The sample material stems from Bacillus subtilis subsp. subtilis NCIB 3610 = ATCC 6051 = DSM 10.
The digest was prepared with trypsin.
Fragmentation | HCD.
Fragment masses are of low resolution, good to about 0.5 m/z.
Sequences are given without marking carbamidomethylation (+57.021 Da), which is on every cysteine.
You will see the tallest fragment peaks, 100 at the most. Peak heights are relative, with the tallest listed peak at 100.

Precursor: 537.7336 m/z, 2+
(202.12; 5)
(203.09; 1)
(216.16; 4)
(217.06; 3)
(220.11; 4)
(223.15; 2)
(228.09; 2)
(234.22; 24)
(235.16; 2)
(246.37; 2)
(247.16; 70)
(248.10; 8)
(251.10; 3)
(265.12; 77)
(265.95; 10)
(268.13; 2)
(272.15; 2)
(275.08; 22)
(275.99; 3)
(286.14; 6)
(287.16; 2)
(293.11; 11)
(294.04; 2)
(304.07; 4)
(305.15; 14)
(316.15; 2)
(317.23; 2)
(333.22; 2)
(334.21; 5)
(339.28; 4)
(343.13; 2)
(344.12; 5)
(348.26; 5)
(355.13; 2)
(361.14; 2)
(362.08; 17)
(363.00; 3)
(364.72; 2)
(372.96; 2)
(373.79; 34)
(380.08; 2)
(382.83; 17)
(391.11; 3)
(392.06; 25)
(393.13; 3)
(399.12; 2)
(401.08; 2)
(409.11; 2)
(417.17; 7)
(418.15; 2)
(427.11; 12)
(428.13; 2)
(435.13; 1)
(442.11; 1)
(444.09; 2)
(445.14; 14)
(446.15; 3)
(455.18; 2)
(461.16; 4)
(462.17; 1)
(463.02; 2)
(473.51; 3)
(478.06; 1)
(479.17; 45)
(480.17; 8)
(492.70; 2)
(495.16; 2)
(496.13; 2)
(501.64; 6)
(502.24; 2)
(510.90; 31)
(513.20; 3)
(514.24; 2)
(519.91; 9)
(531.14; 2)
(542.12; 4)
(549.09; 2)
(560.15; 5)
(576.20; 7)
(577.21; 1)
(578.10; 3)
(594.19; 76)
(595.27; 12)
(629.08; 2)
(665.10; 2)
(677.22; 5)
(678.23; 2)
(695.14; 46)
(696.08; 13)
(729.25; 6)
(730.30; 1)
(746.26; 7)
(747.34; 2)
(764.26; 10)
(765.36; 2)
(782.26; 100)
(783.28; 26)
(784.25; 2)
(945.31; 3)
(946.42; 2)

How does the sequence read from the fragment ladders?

Neutral precursor mass: 1073.453 Da, from m/z 537.7336 at charge 2+.

The y series is read from the C-terminus and starts from water plus a proton (19.018):
y2 234.22: +215.20 = perhaps K/Q + S, or N + T (order unknown)
y3 305.15: +70.93 = A
y4 392.06: +86.91 = S
y5 479.17: +87.11 = S
y6 594.19: +115.02 = D
y7 695.14: +100.95 = T
y8 782.26: +87.12 = S
y9 945.31: +163.05 = Y
From: last y ion; to: whole peptide (MH+); difference: 129.15 = E

What the steps support is EYSTDSSA[gap 215.20]; they leave the rest open.

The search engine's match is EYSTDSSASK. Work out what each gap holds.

The gap of 215.20 is SK, calculated 215.127.
Peptide mass: 1073.451 Da (calculated).

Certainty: high, 99%
What each peak is: 216.16 -> y2-H2O; 234.22 -> y2; 265.12 -> a2; 275.08 -> b2-H2O; 293.11 -> b2; 305.15 -> y3; 362.08 -> b3-H2O; 363.00 -> b3-H2O iso1; 382.83 -> y8-H2O++; 392.06 -> y4; 393.13 -> y4 iso1; 461.16 -> y5-H2O; 479.17 -> y5; 480.17 -> y5 iso1; 576.20 -> y6-H2O; 578.10 -> b5-H2O; 594.19 -> y6; 595.27 -> y6 iso1; 677.22 -> y7-H2O; 695.14 -> y7; 696.08 -> y7 iso1; 764.26 -> y8-H2O; 782.26 -> y8; 783.28 -> y8 iso1; 945.31 -> y9; 946.42 -> y9 iso1